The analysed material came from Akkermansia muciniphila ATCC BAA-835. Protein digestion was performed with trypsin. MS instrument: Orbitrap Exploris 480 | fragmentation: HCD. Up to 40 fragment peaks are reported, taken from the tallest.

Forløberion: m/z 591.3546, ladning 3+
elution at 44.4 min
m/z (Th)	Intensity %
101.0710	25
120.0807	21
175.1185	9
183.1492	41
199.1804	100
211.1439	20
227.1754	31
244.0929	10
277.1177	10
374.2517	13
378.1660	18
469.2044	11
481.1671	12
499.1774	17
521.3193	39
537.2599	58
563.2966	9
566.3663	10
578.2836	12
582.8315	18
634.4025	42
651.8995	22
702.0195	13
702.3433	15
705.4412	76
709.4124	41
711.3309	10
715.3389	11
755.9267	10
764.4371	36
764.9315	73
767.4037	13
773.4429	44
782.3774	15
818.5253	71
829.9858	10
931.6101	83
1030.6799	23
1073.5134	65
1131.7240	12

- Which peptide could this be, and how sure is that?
  LLQDGNTVLLALFARK
Match confidence: 99%

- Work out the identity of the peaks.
  101.0710 Q immonium; 120.0807 F immonium; 199.1804 a2; 227.1754 b2; 244.0929 int(QD); 374.2517 y3; 521.3193 y4; 566.3663 y10++; 634.4025 y5; 651.8995 y12++; 705.4412 y6; 709.4124 y13++; 764.4371 y14-H2O++; 764.9315 y14-NH3++; 773.4429 y14++; 818.5253 y7; 829.9858 y15++; 931.6101 y8; 1030.6799 y9; 1131.7240 y10

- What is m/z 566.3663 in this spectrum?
  The annotation at m/z 566.3663 is y10++, which stands for the last 10 residues (TVLLALFARK), charge 2+.